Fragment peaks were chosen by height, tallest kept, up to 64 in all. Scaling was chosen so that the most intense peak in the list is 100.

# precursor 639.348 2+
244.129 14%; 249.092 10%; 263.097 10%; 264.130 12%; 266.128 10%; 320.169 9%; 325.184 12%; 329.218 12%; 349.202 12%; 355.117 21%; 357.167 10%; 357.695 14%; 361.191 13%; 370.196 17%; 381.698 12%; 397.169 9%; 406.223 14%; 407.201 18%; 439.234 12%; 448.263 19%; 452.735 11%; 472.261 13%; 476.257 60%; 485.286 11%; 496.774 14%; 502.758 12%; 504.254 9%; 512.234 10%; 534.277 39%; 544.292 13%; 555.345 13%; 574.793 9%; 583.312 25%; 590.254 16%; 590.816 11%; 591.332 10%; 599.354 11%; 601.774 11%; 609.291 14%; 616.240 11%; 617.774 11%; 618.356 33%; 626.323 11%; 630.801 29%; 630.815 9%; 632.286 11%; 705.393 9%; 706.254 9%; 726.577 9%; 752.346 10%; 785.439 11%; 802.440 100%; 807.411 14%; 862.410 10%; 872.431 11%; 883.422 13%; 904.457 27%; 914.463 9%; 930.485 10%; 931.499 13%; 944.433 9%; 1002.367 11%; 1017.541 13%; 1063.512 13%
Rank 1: PLHQPSPFLNK [very high, 99%]
Explained intensity: 37%; Backbone bonds with an ion: 8 of 10; Neutral mass: 1276.681 Da; Residues the ladder does not order: P7-F8, N10-K11
Assigned peaks: 244.13: y2-NH3 | 370.20: b7-H2O++ | 448.26: a4 | 452.74: b8++ | 476.26: b4 | 534.28: y9++ | 590.82: y10++ | 618.36: y5 | 705.39: y6 | 802.44: y7 | 904.46: b8 | 930.49: y8 | 1017.54: b9

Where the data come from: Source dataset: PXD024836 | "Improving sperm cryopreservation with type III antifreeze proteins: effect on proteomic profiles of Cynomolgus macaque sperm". Sample details: organism: Macaca fascicularis; material: sperm. The digesting enzyme was trypsin. The mass spectrometer was timsTOF Pro.